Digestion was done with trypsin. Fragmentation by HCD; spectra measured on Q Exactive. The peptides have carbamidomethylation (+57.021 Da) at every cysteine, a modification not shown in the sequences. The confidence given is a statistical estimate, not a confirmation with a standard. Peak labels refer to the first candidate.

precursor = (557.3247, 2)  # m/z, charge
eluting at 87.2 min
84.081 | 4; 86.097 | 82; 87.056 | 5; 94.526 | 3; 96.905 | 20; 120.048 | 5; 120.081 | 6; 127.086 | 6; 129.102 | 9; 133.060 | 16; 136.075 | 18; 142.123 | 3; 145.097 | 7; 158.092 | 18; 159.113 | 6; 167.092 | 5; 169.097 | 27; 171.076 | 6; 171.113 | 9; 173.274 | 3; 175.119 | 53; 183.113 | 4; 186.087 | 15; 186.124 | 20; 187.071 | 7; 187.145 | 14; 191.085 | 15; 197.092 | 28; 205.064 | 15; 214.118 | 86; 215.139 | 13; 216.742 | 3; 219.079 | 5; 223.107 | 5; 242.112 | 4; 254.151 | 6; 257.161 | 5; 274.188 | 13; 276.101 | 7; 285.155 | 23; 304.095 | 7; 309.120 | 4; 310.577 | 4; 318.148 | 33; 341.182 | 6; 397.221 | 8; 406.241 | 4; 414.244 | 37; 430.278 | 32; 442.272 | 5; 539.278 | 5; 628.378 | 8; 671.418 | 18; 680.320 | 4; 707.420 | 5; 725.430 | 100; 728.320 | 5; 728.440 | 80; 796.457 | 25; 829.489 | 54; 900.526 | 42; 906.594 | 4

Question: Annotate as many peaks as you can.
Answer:
ion	m/z
imm. L/I	86.097
imm. N	87.056
y1-NH3+	158.092
internal GL	171.113
y1+	175.119
internal NA	186.087
a2+	186.124
b2-NH3+	197.092
b2+	214.118
a3+	257.161
y2+	274.188
b3+	285.155
y8-H2O++	406.241
y4+	430.278
b6-NH3+	539.278
y6+	671.418
y7+	728.440
y8+	829.489
y9+	900.526

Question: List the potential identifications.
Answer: VNATGLQGVVR (99%)

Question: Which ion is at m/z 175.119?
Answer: That's y1+ at m/z 175.119, in other words the last residue (R), charge 1+.

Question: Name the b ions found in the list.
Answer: b2 and b3.

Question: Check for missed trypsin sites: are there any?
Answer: None present.

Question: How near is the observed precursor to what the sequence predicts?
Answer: Against the calculated m/z of 557.3224, the error is +4.2 ppm.